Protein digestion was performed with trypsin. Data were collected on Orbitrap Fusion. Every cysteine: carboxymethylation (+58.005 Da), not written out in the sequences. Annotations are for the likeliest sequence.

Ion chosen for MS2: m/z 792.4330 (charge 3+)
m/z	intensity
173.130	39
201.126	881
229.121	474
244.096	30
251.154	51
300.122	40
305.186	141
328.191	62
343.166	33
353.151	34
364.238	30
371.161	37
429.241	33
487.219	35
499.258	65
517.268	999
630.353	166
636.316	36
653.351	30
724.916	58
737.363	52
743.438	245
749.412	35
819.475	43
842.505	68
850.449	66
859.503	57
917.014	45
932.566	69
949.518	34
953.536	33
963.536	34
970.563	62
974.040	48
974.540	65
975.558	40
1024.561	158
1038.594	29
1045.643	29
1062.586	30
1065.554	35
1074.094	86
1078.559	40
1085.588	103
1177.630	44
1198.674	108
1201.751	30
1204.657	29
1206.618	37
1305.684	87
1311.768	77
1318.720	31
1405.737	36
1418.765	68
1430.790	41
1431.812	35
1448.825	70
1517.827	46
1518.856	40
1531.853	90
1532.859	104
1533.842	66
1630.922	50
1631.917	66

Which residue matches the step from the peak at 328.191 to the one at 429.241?
Subtraction gives 101.050, which matches the residue mass of threonine (T) (101.048).

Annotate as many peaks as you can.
[(305.19, "y3"), (517.27, "y5"), (630.35, "y6"), (743.44, "y7"), (842.51, "y8"), (970.56, "y9"), (1085.59, "y10"), (1198.67, "y11"), (1311.77, "y12"), (1448.83, "y13"), (724.92, "y13++"), (859.50, "y16++"), (917.01, "y17++"), (974.04, "y18++"), (1024.56, "y19++"), (1074.09, "y20++"), (229.12, "b2"), (328.19, "b3"), (429.24, "b4"), (1177.63, "b11"), (1405.74, "b13"), (499.26, "y5-H2O"), (953.54, "y9-NH3"), (1431.81, "y13-NH3"), (201.13, "a2"), (244.10, "internal DQ"), (251.15, "internal IH"), (300.12, "internal PDS"), (343.17, "internal DQV"), (364.24, "internal IHL"), (371.16, "internal PDSA"), (974.54, "y18++ isotope")]

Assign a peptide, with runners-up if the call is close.
DIVTNN(+0.98)GVIHLIDQVLIPDSAK, probability 0.95

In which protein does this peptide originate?
Periostin (POSTN, A0A8D1DPX1), residues 350 to 371; number of other genes with the same peptide: 4.

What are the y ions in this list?
y3, y5, y6, y7, y8, y9, y10, y11, y12, y13, y16, y17, y18, y19 and y20.